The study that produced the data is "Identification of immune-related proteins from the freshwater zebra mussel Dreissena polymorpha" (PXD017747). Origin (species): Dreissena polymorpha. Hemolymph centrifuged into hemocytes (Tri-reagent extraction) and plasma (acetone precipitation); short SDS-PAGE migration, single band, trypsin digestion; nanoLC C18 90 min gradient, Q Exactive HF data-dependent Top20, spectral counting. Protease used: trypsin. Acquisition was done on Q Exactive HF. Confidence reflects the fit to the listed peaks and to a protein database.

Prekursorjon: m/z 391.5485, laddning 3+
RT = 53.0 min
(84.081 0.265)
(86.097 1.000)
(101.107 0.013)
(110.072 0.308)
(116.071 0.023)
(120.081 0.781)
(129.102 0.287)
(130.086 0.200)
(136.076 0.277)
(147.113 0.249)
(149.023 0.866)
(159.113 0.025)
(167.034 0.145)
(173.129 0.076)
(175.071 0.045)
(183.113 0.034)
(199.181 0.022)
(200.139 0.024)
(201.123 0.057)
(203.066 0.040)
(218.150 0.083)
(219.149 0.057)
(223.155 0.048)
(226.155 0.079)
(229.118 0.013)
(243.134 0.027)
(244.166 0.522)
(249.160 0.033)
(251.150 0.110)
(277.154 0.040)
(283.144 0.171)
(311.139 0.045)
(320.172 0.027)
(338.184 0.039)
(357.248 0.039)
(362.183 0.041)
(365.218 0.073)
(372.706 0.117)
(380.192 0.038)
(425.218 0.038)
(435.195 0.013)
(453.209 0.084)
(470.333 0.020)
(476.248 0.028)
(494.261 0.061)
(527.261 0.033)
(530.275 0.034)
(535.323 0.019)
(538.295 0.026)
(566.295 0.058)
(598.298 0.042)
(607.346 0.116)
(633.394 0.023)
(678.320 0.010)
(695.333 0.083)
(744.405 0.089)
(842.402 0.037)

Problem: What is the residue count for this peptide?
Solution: 10 residues in total.

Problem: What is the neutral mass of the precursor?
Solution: First m/z − 1.00728, then × 3: 1171.624 Da.

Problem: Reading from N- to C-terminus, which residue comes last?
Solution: K = lysine.

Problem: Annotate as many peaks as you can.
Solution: 86.10 = imm. L/I, 120.08 = imm. F, 110.07 = imm. H, 129.10 = y1-H2O, 84.08 = imm. K-NH3, 147.11 = y1, 130.09 = y1-NH3, 372.71 = y6^2, 607.35 = y5, 251.15 = int LH, 744.41 = y6, 453.21 = int DSLH, 218.15 = y2, 365.22 = y3, 494.26 = y4, 566.30 = b5, 201.12 = a2, 223.16 = int LH-CO, 175.07 = int DS-CO, 362.18 = int HLE-H2O, 203.07 = int DS, 338.18 = int SLH, 380.19 = int HLE, 530.28 = y9^2, 183.11 = y3^2, 527.26 = int HLEF, 476.25 = y4-H2O, 243.13 = int LE, 320.17 = int SLH-H2O, 538.30 = a5, 200.14 = y2-H2O, 229.12 = b2, 101.11 = imm. K

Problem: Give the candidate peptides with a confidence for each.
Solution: IDSLHLEFAK 0.99